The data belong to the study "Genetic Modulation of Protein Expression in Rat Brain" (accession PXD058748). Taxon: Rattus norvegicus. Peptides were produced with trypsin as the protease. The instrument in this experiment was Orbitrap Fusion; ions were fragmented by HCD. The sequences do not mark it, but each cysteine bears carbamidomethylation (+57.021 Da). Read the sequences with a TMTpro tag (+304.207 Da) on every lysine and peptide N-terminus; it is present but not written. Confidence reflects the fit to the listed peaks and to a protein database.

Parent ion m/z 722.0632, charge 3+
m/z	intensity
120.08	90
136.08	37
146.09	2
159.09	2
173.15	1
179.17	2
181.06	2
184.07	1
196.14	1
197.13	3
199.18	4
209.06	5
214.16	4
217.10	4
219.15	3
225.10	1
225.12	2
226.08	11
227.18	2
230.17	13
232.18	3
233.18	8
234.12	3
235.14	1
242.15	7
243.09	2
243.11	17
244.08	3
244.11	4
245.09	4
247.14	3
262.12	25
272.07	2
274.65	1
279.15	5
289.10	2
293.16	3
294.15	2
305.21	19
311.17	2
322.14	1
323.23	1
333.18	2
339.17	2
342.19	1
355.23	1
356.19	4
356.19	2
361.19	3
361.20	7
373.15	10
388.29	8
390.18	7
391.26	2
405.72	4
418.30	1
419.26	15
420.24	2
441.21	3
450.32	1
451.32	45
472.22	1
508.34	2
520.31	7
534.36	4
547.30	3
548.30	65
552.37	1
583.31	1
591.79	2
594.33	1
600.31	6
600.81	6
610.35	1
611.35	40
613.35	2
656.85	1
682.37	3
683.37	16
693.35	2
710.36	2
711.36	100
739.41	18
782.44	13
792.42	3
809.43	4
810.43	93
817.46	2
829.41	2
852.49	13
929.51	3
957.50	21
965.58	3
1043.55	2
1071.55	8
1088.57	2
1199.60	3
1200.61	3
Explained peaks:
451.32: y1
611.35: y2
739.41: y3
852.49: y4
965.58: y5
419.26: b1
548.30: b2
711.36: b3
810.43: b4
957.50: b5
1071.55: b6
1199.60: b7
594.33: y2-NH3
693.35: b3-H2O
792.42: b4-H2O
391.26: a1
520.31: a2
683.37: a3
782.44: a4
929.51: a5
1043.55: a6
199.18: internal LL-CO
214.16: internal QL-CO
219.15: internal VF-CO
227.18: internal LL
234.12: internal FN-CO
242.15: internal QL
243.11: internal NQ
247.14: internal VF
262.12: internal FN
289.10: internal QC
355.23: internal QLL
356.19: internal NQL
361.19: internal VFN
390.18: internal FNQ
120.08: imm F
136.08: imm Y
305.21: intact tag
1200.61: b7 isotope
Potential peptides: {"NEYVFNQLLQCK": "99%"}
Mods: only the fixed ones
Chemical formula: C85[13C]14H156N20[15N]4O27S
Precursor mass error: +1.6 ppm
Bond coverage: 11 of 11
Protein: Ankyrin repeat and FYVE domain containing 1 (Ankfy1, A0A8I5Y6Q8)
Neutral mass: 2163.168 Da
Order not fixed by the main ion series: none